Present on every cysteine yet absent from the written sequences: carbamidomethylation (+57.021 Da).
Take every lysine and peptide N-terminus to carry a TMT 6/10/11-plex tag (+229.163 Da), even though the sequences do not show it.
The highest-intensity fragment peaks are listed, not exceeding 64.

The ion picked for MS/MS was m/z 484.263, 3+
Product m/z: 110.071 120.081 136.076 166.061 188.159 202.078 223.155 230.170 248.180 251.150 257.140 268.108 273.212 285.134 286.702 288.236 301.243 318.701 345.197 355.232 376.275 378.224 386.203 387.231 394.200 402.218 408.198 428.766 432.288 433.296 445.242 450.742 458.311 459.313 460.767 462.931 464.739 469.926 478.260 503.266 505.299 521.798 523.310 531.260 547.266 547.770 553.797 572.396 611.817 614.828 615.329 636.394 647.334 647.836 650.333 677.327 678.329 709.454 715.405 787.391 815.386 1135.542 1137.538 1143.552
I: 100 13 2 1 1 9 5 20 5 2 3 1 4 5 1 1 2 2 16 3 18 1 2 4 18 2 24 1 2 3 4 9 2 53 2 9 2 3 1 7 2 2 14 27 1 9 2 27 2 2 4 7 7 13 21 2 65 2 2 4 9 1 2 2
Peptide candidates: {"N[Deamidated]GEFHIM[Oxidation]K": 0.99}
Formula: C59[13C]8H105N13[15N]2O18S | Share of listed intensity explained: 81% | Cleavages seen: 7 of 7 | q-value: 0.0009 | Stretches of unproven order: none
Matched peaks: imm(H) = 110.071, imm(F) = 120.081, internal HI-CO = 223.155, tag ion = 230.170, internal HI = 251.150, internal FH-CO = 257.140, internal FH = 285.134, y3-CH4SO(2+) = 286.702, y3(2+) = 318.701, b1 = 345.197, y4-CH4SO(2+) = 355.232, y1 = 376.275, y4(2+) = 387.231, b2 = 402.218, b5(2+) = 408.198, y5-CH4SO(2+) = 428.766, y2-CH4SO = 459.313, y5(2+) = 460.767, precursor-CH4SO(3+) = 462.931, b6(2+) = 464.739, precursor-H2O(3+) = 478.260, a3 = 503.266, y2-H2O = 505.299, y7-CH4SO(2+) = 521.798, y2 = 523.310, b3 = 531.260, y7(2+) = 553.797, y3-CH4SO = 572.396, y3 = 636.394, a4 = 650.333, b4 = 678.329, y4-CH4SO = 709.454, a5 = 787.391, b5 = 815.386

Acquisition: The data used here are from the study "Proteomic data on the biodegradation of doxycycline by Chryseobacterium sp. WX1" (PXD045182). Origin (species): Chryseobacterium sp. P567. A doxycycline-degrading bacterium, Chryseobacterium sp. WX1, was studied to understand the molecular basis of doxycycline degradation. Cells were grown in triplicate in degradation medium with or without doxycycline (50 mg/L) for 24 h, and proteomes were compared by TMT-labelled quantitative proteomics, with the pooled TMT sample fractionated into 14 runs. Conditions of this sample: strain: WX1; material: cells; time: 24 h; medium: doxycycline degradation medium. Enzymatic digestion was performed using trypsin. Instrument: Orbitrap Exploris 480, HCD.